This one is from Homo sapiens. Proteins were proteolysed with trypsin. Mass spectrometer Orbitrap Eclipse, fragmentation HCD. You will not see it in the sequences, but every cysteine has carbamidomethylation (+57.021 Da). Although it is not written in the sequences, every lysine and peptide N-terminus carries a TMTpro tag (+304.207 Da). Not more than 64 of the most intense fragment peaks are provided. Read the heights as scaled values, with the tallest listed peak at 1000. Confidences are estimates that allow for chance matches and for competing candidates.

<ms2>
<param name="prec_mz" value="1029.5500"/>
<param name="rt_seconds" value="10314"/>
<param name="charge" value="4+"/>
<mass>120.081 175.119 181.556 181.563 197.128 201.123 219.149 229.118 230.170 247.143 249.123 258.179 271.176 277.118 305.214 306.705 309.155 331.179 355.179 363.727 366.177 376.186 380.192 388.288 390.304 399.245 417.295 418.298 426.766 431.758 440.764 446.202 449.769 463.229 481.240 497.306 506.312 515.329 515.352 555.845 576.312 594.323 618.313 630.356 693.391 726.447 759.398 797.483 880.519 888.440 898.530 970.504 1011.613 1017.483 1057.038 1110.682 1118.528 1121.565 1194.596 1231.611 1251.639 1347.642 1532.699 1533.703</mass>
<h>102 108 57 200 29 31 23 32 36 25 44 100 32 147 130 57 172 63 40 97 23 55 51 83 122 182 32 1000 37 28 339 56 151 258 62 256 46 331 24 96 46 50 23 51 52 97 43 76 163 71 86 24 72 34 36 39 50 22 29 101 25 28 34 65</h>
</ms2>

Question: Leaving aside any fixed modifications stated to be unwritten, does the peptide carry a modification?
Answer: Negative.

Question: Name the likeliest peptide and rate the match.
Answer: {"IPPNATLVFEVELFEFKGEDLTEEEDGGIIR": 0.99}

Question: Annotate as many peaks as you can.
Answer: immonium F at 120.081, y1+ at 175.119, internal EV-CO at 201.123, internal VF-CO at 219.149, internal EV at 229.118, internal VF at 247.143, internal FE-CO at 249.123, y2-NH3+ at 271.176, internal FE at 277.118, intact tag at 305.214, internal PPN at 309.155, internal VFE at 376.186, internal PPNA at 380.192, a1+ at 390.304, b1+ at 418.298, internal PPNAT at 481.240, y5+ at 515.329, b2+ at 515.352, internal PPNATL at 594.323, y6+ at 630.356, b4+ at 726.447, y7+ at 759.398, b5+ at 797.483, b6-H2O+ at 880.519, y8+ at 888.440, b6+ at 898.530, b7+ at 1011.613, y9+ at 1017.483, b8+ at 1110.682, y10+ at 1118.528, y18++ at 1194.596, y11+ at 1231.611, y14+ at 1532.699

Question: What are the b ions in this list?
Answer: b1, b2, b4, b5, b6, b7 and b8.

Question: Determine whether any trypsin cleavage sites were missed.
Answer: Number missed: 1, directly after K17.